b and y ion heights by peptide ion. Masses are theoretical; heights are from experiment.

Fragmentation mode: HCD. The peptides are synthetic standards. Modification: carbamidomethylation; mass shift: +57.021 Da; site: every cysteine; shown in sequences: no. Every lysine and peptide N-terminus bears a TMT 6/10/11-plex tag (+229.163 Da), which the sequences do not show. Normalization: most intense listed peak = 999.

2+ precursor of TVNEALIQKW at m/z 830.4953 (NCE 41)
331.218	689	b1
430.286	340	b2
544.329	360	b3
562.355	410	y2
673.372	919	b4
690.414	370	y3
728.450	40	b9(2+)
744.409	999	b5
803.498	240	y4
857.493	729	b6
916.582	120	y5
970.577	290	b7
987.619	150	y6
1098.636	130	b8
1116.661	60	y7
1230.704	60	y8
1329.773	30	y9

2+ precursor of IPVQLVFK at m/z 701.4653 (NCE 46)
343.254	999	b1
376.276	649	y1
440.307	110	b2
523.344	899	y2
539.375	120	b3
622.413	420	y3
667.434	230	b4
735.497	240	y4
780.518	80	b5
863.555	100	y5
879.586	30	b6
962.624	40	y6
1059.676	100	y7

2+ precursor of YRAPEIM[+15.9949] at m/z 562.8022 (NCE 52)
166.053	689	y1
279.137	103	y2
359.216	345	b4(2+)
393.234	999	b1
423.737	586	b5(2+)
549.335	241	b2
620.372	34	b3
717.424	69	b4
846.467	103	b5

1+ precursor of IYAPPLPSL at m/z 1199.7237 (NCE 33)
316.187	180	y3
343.254	290	b1
429.271	20	y4
506.318	579	b2
526.324	40	y5
577.355	999	b3
623.376	959	y6
674.407	120	b4
694.413	20	y7
771.460	10	b5
884.544	120	b6

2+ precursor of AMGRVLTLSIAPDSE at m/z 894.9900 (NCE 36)
148.060	120	y1
235.092	210	y2
301.207	170	b1
350.119	70	y3
432.248	40	b2
447.172	889	y4
479.789	60	b7(2+)
518.209	290	y5
536.331	150	b8(2+)
579.847	919	b9(2+)
636.389	689	b10(2+)
645.370	30	b4
671.908	999	b11(2+)
777.947	689	b13(2+)
821.463	150	b14(2+)
857.523	30	b6
958.571	60	b7
1071.655	90	b8
1158.687	210	b9
1271.771	160	b10
1342.808	280	b11

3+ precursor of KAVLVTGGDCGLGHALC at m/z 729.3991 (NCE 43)
179.048	380	y1
292.133	60	y2
294.218	180	b1(2+)
329.736	500	b2(2+)
363.170	20	y3
379.270	999	b3(2+)
435.812	889	b4(2+)
485.347	649	b5(2+)
500.229	50	y4
535.871	340	b6(2+)
557.250	30	y5
564.381	160	b7(2+)
587.428	190	b1
592.892	170	b8(2+)
650.405	599	b9(2+)
658.465	160	b2
730.421	190	b10(2+)
757.534	200	b3
758.932	470	b11(2+)
815.474	60	b12(2+)
843.984	70	b13(2+)
870.618	200	b4
969.686	130	b5
1070.734	50	b6
1127.755	20	b7
1184.777	10	b8
1299.804	50	b9
1516.856	10	b11